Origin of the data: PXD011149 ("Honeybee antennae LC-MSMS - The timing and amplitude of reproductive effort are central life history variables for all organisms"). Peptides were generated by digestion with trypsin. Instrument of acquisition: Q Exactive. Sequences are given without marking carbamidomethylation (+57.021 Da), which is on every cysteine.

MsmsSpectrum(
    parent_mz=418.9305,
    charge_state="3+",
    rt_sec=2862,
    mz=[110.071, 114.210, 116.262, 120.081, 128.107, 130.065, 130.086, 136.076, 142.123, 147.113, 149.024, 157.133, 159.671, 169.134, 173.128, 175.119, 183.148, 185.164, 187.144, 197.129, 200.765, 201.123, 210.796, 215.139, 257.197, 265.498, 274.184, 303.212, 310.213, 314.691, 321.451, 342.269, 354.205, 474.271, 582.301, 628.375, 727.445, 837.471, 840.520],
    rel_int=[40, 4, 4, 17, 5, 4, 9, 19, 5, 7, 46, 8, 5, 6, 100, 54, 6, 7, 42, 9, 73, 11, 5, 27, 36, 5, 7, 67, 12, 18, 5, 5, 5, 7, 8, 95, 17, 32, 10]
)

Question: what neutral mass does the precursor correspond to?
The expression (m/z − 1.00728) × 3 evaluates to 1253.770 Da.

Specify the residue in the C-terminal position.
The residue is arginine (R).

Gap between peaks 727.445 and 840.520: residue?
Taking the difference yields 113.075, in agreement with leucine or isoleucine (L/I), residue mass 113.084.

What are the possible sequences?
SILTIVPLDKR 99%

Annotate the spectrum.
169.134: internal-VP-CO | 173.128: a(2) | 175.119: y(1) | 187.144: internal-LT-CO | 197.129: internal-VP | 201.123: b(2) | 215.139: internal-LT | 303.212: y(2) | 310.213: internal-IVP | 314.691: y(5)++ | 628.375: y(5) | 727.445: y(6) | 840.520: y(7)

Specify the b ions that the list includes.
b2.

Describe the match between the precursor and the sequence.
Error in ppm: -0.8 (calculated m/z 418.9309).